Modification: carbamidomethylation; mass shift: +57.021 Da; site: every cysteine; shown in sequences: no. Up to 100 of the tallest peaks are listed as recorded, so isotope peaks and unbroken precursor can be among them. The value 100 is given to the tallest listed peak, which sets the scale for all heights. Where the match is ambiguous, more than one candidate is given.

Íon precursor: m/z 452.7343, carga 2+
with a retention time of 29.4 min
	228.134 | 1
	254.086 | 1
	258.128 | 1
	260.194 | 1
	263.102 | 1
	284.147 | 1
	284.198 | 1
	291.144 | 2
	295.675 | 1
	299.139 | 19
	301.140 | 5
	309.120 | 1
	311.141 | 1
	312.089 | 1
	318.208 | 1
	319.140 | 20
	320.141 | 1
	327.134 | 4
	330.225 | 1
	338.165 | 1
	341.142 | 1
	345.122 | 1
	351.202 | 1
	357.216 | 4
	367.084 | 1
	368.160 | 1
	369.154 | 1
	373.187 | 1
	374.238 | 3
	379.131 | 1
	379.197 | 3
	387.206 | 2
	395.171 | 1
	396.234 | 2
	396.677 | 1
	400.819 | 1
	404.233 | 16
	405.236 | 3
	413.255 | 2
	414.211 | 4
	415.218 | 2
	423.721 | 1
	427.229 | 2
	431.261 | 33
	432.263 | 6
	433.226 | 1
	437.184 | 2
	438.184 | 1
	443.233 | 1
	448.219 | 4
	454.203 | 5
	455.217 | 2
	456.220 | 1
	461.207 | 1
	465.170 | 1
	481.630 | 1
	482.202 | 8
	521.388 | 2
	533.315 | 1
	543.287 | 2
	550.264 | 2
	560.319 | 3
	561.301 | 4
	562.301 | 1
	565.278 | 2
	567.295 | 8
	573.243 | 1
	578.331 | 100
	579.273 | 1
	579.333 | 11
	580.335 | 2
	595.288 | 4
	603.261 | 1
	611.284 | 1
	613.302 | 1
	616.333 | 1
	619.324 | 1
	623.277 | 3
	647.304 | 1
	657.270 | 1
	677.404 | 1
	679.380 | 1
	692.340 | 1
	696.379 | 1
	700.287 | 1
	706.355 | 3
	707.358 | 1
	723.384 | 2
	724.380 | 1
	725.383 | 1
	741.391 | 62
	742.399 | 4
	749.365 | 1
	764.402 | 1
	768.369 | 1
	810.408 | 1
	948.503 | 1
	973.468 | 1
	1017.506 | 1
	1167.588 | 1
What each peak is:
y2 +IK	260.194
y3 +N	374.238
y4 +G	431.261
y5 +F	578.331
y6 +Y	741.391
b2 +YY	327.134
y3-NH3	357.216
y5-NH3	561.301
b2-H2O	309.120
a2	299.139
NI internal	228.134
YF internal	311.141
FGN internal	319.140
YFG internal	368.160
YFGN internal	482.202
FGN internal+i	320.141
y4+i	432.263
y5-NH3+i	562.301
y5+i	579.333
y5+2i	580.335
y6+i	742.399
Ranked matches:
1. YYFGNIK 99%
Theoretical neutral mass: 903.4491 Da
Error: +5.5 ppm
Intensity explained: 67%
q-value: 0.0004
Observed mass: 903.454 Da
Stretches of unproven order: I6-K7

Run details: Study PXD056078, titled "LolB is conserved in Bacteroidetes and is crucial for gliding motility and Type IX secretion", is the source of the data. In terms of species, the sample is from Flavobacterium johnsoniae. Proteolysis was carried out with trypsin. Instrument: timsTOF Pro.